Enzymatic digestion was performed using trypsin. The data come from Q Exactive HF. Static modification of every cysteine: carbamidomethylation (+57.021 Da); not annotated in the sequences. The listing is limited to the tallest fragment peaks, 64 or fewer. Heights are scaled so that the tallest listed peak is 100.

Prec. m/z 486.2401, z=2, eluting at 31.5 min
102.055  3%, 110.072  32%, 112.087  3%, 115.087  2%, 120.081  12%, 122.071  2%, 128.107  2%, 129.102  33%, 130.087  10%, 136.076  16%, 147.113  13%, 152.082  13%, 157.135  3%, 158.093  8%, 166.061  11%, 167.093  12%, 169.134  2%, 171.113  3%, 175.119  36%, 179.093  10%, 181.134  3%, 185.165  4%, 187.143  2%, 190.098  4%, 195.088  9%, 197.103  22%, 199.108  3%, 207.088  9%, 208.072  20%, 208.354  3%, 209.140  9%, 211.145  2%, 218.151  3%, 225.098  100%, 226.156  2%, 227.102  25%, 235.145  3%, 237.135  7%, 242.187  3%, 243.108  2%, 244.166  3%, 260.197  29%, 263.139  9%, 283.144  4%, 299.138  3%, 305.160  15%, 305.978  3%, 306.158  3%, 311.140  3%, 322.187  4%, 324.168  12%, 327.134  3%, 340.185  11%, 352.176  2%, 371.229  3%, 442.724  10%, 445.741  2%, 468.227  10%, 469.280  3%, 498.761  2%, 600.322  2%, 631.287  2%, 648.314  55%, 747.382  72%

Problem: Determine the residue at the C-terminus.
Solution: R, arginine.

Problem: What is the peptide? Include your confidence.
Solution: SHVYYFR (0.98)

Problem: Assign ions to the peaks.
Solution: {"imm H": 110.07, "imm R-NH3": 112.09, "imm F": 120.08, "imm Y": 136.08, "y1-NH3": 158.09, "y1": 175.12, "a2": 197.10, "b2-H2O": 207.09, "internal HV-CO": 209.14, "b2": 225.10, "internal VY-CO": 235.15, "internal HV": 237.14, "internal VY": 263.14, "internal YF-CO": 283.14, "internal YY-CO": 299.14, "y2-NH3": 305.16, "b3-H2O": 306.16, "internal YF": 311.14, "y2": 322.19, "b3": 324.17, "internal YY": 327.13, "y6²⁺": 442.72, "y3-NH3": 468.23, "y4-NH3": 631.29, "y4": 648.31, "y5": 747.38}

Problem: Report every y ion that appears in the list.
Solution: y1, y2, y4, y5 and y6.

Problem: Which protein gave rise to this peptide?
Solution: FERM, ARHGEF and pleckstrin domain-containing protein 1 (FARP1, Q9Y4F1), residues 1004 to 1010.

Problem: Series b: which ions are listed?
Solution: b2 and b3.